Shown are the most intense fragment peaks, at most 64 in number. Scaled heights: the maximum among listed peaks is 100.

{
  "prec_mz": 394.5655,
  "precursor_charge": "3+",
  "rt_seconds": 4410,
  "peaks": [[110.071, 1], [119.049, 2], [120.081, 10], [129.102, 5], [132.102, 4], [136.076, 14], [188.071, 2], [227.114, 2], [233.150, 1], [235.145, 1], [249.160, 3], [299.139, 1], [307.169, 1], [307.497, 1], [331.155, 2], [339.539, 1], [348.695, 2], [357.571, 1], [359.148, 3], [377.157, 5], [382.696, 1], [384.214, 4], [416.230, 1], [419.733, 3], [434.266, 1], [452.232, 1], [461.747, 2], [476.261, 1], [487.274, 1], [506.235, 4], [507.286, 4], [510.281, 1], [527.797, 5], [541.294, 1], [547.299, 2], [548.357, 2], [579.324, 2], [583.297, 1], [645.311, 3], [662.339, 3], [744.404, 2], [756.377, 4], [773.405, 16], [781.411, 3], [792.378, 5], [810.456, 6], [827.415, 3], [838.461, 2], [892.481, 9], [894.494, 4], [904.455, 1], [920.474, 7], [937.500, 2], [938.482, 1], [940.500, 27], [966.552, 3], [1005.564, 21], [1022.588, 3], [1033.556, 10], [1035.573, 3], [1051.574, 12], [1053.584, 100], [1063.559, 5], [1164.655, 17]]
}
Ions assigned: 132.10 y1 +L; 548.36 y4 +RFL; 810.46 y6 +FD; 966.55 y7 +R; 1053.58 y8 +S; 937.50 b7; 1035.57 y8-18; 773.41 b6-17; 920.47 b7-17; 1033.56 b8-17; 506.24 internal-SRFD; 120.08 Imm-F
Match: KSRFDRFLL (confidence 0.99)
Elemental formula: C55H88N16O13 | Theoretical neutral mass: 1180.6717 Da | Error: +2.5 ppm | Intensity explained: 45% | Backbone bonds with an ion: 6 of 8 | From protein: Cullin-3 (CUL3, Q13618) | Protein positions: 349-357 | Neutral mass: 1180.675 Da

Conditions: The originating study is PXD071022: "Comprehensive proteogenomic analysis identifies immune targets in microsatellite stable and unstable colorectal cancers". Sampled organism(s): Homo sapiens. Sample details: material: primary tumor tissue (colon); clinical group: colorectal adenocarcinoma; extract: HLA class I peptides (W6/32 immunoprecipitation). Which protease was used? None; the peptides were measured undigested. These spectra were measured on Orbitrap Ascend.